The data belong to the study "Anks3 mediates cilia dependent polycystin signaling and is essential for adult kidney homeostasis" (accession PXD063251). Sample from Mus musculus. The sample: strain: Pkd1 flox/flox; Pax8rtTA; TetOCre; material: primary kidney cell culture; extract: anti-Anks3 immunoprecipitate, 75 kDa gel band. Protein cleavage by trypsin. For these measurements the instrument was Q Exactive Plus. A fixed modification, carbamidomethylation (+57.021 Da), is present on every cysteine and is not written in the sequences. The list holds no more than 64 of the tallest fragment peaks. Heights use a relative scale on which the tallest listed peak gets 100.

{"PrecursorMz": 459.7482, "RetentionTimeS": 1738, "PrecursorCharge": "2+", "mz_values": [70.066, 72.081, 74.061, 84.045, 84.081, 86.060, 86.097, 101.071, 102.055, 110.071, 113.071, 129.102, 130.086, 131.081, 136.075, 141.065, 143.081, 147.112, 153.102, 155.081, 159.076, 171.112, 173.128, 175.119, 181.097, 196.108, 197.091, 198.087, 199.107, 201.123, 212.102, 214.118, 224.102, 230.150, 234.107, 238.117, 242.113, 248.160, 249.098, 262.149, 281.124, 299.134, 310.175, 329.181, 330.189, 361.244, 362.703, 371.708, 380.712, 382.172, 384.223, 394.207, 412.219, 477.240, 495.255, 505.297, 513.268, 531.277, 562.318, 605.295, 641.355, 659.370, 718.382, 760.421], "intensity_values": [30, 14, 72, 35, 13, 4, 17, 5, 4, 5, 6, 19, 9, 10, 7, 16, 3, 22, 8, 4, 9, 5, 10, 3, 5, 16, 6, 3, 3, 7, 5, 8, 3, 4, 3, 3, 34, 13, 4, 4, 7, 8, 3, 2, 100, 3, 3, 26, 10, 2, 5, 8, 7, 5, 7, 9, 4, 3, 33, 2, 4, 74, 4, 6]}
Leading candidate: GTTPGGSITK [near certain]
Modifications: none
Formula: C38H67N11O15
Monoisotopic mass: 917.4818 Da
Precursor error: +0.0 ppm
Bond coverage: 7 of 9
Protein: Methylcrotonoyl-CoA carboxylase subunit alpha, mitochondrial (Mccc1, Q99MR8)
Observed mass: 917.482 Da
Residues the ladder does not order: G1-T2, G6-S7
Ions assigned: {"70.066": "immonium P", "74.061": "immonium T", "84.081": "immonium K-NH3", "86.097": "immonium L/I", "129.102": "y1-H2O", "130.086": "y1-NH3", "131.081": "a2", "141.065": "b2-H2O", "147.112": "y1", "155.081": "internal-PG", "159.076": "b2", "171.112": "internal-TP-CO", "173.128": "internal-SI-CO", "181.097": "internal-TP-H2O", "199.107": "internal-TP", "201.123": "internal-SI", "212.102": "internal-PGG", "230.150": "y2-H2O", "242.113": "b3-H2O", "248.160": "y2", "299.134": "internal-PGGS", "330.189": "y7 2+", "361.244": "y3", "371.708": "y8-H2O 2+", "380.712": "y8 2+", "412.219": "internal-PGGSI", "505.297": "y5", "513.268": "internal-PGGSIT", "562.318": "y6", "641.355": "y7-H2O", "659.370": "y7", "760.421": "y8"}